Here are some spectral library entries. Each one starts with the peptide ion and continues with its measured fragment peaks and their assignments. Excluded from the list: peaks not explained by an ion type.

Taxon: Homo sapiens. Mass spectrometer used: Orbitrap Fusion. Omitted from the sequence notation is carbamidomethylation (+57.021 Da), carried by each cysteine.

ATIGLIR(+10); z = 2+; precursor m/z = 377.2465
145.097 (274) <a2>
173.087 (144) <b2>
185.134 (375) <y1>
468.331 (999) <y4>
581.405 (523) <y5>
682.452 (47) <y6>
Estimated probability: 0.99

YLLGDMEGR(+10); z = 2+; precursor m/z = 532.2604
136.072 (999) <a1>
185.122 (158) <y1>
242.144 (175) <y2>
277.145 (241) <b2>
674.304 (519) <y6>
675.318 (180) <b6-H2O>
769.321 (39) <y7-H2O>
787.372 (824) <y7>
900.444 (114) <y8>
Estimated probability: 0.99

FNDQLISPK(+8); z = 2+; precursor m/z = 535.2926
155.130 (283) <y1>
252.172 (817) <y2>
262.113 (277) <b2>
339.212 (999) <y3>
357.180 (161) <int. DQL>
452.303 (324) <y4>
565.383 (265) <y5>
808.442 (481) <y7>
809.458 (231) <y7 13C>
905.454 (92) <y8-NH3>
922.502 (328) <y8>
923.521 (157) <y8 13C>
Estimated probability: 0.99